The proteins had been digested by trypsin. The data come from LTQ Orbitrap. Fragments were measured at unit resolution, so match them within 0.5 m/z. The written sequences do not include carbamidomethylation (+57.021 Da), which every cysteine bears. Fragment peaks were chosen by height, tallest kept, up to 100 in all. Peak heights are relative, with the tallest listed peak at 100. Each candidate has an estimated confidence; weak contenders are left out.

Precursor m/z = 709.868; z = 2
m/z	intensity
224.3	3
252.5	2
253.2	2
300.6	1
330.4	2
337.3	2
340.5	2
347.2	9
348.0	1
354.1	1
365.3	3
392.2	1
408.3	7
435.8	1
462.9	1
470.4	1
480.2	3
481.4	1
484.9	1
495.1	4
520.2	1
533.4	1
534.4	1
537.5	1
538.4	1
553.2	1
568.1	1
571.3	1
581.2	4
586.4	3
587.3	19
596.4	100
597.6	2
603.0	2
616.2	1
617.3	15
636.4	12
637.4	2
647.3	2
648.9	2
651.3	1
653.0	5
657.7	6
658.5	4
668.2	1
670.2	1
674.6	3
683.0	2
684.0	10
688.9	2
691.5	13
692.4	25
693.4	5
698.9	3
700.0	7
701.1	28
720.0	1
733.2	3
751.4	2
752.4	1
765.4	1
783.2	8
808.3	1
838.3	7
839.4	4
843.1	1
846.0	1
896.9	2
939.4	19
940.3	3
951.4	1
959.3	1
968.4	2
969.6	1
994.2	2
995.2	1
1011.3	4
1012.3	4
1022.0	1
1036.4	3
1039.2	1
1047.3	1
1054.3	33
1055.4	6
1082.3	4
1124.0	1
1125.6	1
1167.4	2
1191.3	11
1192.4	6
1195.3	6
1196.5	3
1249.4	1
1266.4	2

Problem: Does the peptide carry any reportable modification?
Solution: Yes, this peptide carries a heavy SILAC label on K13.

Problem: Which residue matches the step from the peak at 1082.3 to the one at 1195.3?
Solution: Observed difference: 113.0. Matching residue: leucine or isoleucine (L/I). Residue mass: 113.1.

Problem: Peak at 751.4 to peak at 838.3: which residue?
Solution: Between the peaks lies a gap of 86.9, matching serine (S), for which the residue mass is 87.0.

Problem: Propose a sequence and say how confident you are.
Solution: NIHDTSDLDAIAK(+6.02)
Estimated confidence: 0.99

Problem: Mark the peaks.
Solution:
596.4 → y11²⁺
1054.3 → y10
939.4 → y9
587.3 → y11-H2O²⁺
636.4 → y6
1191.3 → y11
347.2 → b3-H2O
783.2 → b7
408.3 → y4
838.3 → y8
1055.4 → y10+i
1192.4 → y11+i
1195.3 → b11
653.0 → y12²⁺
1011.3 → b9
839.4 → y8+i
1082.3 → b10
581.2 → b5
480.2 → b4
1036.4 → y10-H2O
940.3 → y9+i
1196.5 → b11+i
733.2 → y7-H2O
637.4 → y6+i
751.4 → y7
752.4 → y7+i
481.4 → b4+i

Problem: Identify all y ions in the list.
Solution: y4, y6, y7, y8, y9, y10, y11 and y12.

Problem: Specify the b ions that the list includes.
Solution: b4, b5, b7, b9, b10 and b11.

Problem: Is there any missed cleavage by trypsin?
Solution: Missed cleavages: none.